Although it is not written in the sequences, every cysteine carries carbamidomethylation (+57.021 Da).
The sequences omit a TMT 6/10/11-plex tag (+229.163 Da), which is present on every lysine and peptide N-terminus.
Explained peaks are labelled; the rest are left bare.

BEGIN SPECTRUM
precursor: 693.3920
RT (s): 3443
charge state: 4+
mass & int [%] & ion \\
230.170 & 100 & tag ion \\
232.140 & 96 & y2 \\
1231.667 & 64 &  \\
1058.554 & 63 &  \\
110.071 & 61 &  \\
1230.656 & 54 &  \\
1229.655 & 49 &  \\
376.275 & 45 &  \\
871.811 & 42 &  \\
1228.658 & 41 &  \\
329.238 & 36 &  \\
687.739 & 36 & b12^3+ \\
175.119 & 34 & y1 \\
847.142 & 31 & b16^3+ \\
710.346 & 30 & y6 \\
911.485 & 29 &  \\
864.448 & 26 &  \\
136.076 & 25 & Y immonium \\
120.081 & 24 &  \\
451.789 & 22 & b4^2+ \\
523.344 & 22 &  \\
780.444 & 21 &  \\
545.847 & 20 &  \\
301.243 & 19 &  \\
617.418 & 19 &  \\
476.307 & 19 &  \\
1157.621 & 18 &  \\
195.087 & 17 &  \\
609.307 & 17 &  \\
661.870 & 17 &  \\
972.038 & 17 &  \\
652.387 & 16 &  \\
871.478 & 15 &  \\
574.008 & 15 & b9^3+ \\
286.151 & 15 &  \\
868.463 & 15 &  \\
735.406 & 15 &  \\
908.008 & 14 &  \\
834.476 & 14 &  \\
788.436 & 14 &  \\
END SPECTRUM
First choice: SLKDTTEKELLDSYIDGR
Probability: 90%
Precursor mass error: +0.7 ppm; Share of listed intensity explained: 31%; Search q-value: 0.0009; Protein: Prothrombin (F2, P19221); Position in protein: 343-360; Observed mass: 2769.539 Da; Order not shown by the fragments: S1-D4, T5-E9, L10-D12, S13-D16
Probably mixed in: VFMQEFK, 2+, precursor 693.90. Ions: y1 376.275, b2 476.307, y2 523.344, y3 652.387, b4 735.406, y4 780.444, b5 864.448, y5 911.485, y6 1058.554

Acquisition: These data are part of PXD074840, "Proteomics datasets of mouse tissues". The sample derives from Mus musculus. Conditions of this sample: strain: C57BL/6N; sex: male and female mixed in TMT set. Proteins were digested with trypsin. Recorded with HCD fragmentation (instrument: Orbitrap Exploris 240).